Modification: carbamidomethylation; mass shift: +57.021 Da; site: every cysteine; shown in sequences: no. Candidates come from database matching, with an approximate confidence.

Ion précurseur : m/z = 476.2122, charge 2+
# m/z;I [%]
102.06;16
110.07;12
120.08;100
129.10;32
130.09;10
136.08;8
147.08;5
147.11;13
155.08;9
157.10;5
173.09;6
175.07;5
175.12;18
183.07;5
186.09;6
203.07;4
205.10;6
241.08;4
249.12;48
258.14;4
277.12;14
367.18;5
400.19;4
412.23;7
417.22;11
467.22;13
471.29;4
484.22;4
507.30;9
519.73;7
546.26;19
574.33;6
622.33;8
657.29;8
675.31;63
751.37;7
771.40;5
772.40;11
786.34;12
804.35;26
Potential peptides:
#1 FEEENQR [almost certain]
Calculated mass: 950.4094 Da
Error: +0.5 ppm
Backbone bonds with an ion: 5 of 6
Precursor neutral mass: 950.410 Da
Assignments:
m/z 102.06: Imm-E
m/z 120.08: Imm-F
m/z 175.12: y1
m/z 249.12: a2
m/z 277.12: b2
m/z 400.19: y3-NH3
m/z 417.22: y3
m/z 546.26: y4
m/z 657.29: y5-H2O
m/z 675.31: y5
m/z 786.34: y6-H2O
m/z 804.35: y6

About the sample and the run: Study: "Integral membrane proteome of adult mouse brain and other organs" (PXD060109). The sample was sourced from Mus musculus. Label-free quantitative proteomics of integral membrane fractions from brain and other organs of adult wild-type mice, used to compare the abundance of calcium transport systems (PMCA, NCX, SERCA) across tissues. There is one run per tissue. Recorded for this sample: genotype: wild type; material: kidney; extract: integral membrane fraction (carbonate-extracted); time: adult. Protease: trypsin.